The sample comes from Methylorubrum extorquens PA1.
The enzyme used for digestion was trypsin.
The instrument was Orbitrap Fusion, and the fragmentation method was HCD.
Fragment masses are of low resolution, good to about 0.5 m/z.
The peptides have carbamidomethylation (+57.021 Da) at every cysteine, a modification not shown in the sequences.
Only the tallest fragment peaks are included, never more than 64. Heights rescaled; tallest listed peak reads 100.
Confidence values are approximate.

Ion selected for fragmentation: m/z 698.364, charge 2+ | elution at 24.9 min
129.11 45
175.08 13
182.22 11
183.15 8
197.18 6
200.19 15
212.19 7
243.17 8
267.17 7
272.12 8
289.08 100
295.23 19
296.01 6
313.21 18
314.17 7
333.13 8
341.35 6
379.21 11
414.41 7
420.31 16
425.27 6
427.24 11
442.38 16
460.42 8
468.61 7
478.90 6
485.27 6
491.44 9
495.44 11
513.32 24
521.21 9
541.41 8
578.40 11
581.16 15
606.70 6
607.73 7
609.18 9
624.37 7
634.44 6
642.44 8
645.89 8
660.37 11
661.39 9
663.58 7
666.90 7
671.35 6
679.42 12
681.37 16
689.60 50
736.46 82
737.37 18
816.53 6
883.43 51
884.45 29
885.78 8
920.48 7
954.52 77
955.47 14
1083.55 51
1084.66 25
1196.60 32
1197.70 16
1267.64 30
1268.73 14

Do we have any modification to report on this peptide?
No modification to report.

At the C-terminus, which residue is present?
Residue: arginine (R).

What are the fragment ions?
* 175.08 = y1
* 182.22 = b2-H2O
* 200.19 = b2
* 295.23 = b3-H2O
* 313.21 = b3
* 333.13 = y3
* 414.41 = a4
* 420.31 = y4
* 425.27 = b4-NH3
* 442.38 = b4 or y9++
* 485.27 = a5
* 491.44 = y5
* 495.44 = b5-H2O
* 513.32 = b5
* 578.40 = y6
* 634.44 = y13++
* 642.44 = b6-H2O
* 660.37 = b6
* 679.42 = y7
* 689.60 = precursor-H2O++
* 736.46 = y8
* 737.37 = y8 13C
* 883.43 = y9
* 884.45 = y9 13C
* 954.52 = y10
* 955.47 = y10 13C
* 1083.55 = y11
* 1084.66 = y11 13C
* 1196.60 = y12
* 1197.70 = y12 13C
* 1267.64 = y13
* 1268.73 = y13 13C

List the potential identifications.
1) KAIEAFGTSASASR, probability 0.99

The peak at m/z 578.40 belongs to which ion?
m/z 578.40 corresponds to y6, i.e. the last 6 residues (SASASR), charge 1+.